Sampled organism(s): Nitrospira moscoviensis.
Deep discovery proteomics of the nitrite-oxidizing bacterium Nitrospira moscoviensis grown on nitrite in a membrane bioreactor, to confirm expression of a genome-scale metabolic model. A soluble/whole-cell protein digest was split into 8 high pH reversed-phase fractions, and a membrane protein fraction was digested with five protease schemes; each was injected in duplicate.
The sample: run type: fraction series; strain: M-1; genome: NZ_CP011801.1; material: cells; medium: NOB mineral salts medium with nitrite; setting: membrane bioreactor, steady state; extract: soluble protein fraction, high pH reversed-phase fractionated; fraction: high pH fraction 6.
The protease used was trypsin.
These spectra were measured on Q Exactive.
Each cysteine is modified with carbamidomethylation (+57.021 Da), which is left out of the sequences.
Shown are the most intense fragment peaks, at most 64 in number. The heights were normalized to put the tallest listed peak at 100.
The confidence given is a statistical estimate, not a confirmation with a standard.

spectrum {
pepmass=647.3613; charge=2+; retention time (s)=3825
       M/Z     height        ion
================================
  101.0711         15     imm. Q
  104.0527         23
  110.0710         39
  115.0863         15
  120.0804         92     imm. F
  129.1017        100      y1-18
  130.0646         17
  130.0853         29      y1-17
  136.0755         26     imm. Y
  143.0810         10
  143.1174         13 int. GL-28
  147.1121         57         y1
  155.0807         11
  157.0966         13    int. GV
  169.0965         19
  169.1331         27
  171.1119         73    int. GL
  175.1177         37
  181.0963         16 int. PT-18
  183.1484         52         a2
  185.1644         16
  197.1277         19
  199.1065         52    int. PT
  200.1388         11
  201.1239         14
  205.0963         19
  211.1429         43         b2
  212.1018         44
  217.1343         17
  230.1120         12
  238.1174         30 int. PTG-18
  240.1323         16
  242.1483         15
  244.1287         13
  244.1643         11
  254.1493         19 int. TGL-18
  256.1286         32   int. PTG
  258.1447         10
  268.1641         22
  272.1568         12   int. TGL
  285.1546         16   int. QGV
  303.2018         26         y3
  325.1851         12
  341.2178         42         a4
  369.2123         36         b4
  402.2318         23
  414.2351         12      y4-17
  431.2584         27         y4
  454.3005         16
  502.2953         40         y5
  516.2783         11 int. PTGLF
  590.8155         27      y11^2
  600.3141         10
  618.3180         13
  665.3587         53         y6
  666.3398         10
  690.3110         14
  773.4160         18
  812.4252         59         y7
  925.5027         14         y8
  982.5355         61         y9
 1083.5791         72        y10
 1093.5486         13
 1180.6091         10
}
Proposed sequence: LPTGLFYAQGVK
Confidence in the match: almost certain
PTMs: none
Precursor mass error: -3.7 ppm
Matched intensity: 67%
From protein: site-specific DNA-methyltransferase (adenine-specific) (NITMOv2_1889, A0A0K2GBR2)